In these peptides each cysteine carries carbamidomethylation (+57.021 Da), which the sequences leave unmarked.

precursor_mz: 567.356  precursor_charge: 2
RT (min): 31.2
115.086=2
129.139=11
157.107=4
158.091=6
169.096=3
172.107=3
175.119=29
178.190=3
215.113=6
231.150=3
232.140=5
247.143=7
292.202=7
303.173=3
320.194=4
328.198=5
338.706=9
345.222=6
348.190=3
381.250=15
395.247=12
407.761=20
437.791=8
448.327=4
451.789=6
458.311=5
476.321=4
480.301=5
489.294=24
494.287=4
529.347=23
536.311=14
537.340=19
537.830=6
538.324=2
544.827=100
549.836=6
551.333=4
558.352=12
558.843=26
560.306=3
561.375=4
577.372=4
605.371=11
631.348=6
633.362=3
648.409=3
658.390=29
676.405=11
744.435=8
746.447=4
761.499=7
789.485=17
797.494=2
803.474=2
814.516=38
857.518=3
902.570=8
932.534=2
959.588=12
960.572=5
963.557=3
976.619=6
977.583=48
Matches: {"[Dimethyl]-KYK[Dimethyl]EALLGR": "70%", "K[Dimethyl]YK[Dimethyl]EALLGR": "20%"}
The doubt is over which residue is modified.
Source protein: Rho GDP-dissociation inhibitor 1 (Arhgdia, Q99PT1); Residues: 50-58; Species: Mus musculus
Fragment ions for the leading candidate:
m/z 129.139: a1
m/z 157.107: y1-H2O
m/z 158.091: y1-NH3
m/z 175.119: y1
m/z 215.113: y2-NH3
m/z 232.140: y2
m/z 292.202: a2
m/z 303.173: b2-NH3
m/z 320.194: b2
m/z 328.198: y3-NH3
m/z 338.706: b5^2
m/z 345.222: y3
m/z 395.247: b6^2
m/z 407.761: y7^2
m/z 448.327: a3
m/z 451.789: b7^2
m/z 458.311: y4
m/z 476.321: b3
m/z 480.301: b8^2
m/z 489.294: y8^2
m/z 529.347: y5
m/z 558.352: precursor-H2O^2
m/z 558.843: precursor-NH3^2
m/z 577.372: a4
m/z 605.371: b4
m/z 648.409: a5
m/z 658.390: y6
m/z 676.405: b5
m/z 789.485: b6
m/z 797.494: y7-NH3
m/z 814.516: y7
m/z 902.570: b7
m/z 959.588: b8
m/z 977.583: y8

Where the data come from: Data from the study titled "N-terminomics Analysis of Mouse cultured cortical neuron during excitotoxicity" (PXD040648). Source species: Mus musculus. The study asks which neuronal proteins are proteolytically processed during glutamate-induced excitotoxicity, using N-terminomics (TAILS) on cultured mouse cortical neurons. Untreated neurons and neurons treated with 100 µM glutamate, with or without 20 µM calpeptin, for 30 or 240 min were differentially dimethyl-labelled and combined 1:1, in three biological replicates. These runs appear to be fractions of a calpeptin plus glutamate, 240 min, replicate 3 mix. Conditions of this sample: strain: C57BL/6; material: primary cortical neurons (embryonic, 7 days in vitro); medium: neurobasal medium with B27; extract: N-terminal peptide enrichment (TAILS); fraction: fraction 2. Enzyme used for proteolysis: trypsin. MS/MS on LTQ Orbitrap, fragmentation by HCD.